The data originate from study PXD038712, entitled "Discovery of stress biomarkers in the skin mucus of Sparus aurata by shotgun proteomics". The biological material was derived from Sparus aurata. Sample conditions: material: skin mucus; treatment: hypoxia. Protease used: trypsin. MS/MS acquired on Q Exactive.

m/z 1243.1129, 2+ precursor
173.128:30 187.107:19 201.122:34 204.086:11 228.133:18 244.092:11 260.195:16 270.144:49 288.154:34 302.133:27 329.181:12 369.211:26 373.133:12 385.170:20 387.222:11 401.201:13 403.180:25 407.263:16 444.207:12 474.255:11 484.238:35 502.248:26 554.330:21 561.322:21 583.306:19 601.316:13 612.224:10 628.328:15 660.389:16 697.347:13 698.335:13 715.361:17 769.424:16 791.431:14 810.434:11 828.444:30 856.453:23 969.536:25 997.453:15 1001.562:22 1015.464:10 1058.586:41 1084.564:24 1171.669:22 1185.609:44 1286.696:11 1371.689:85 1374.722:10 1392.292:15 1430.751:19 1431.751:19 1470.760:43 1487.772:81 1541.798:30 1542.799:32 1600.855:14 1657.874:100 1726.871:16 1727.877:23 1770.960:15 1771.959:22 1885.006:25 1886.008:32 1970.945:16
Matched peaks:
b2+: 187.107
y2+: 260.195
b3-H2O+: 270.144
b3+: 288.154
int TVQ: 329.181
b4-H2O+: 369.211
int QDE: 373.133
b4+: 387.222
int DLSS: 403.180
y3+: 407.263
int TVQD: 444.207
y4+: 554.330
y6+: 769.424
y7+: 856.453
y8+: 969.536
b10-H2O+: 997.453
b10+: 1015.464
y9+: 1084.564
y10+: 1185.609
y11+: 1371.689
y12+: 1470.760
y13+: 1541.798
y13+ M+1: 1542.799
y15+: 1726.871
y15+ M+1: 1727.877
y17+: 1970.945
Best candidate: SVTVQDEGQAVWTDLSSQFFLK (99%)
PTMs: none; Elemental formula: C112H169N27O37; Calculated monoisotopic mass: 2484.2173 Da; Error: -2.4 ppm; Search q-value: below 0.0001; Source protein: E1 ubiquitin-activating enzyme (uba7, A0A671XK77); Organism: Sparus aurata; Observed mass: 2484.211 Da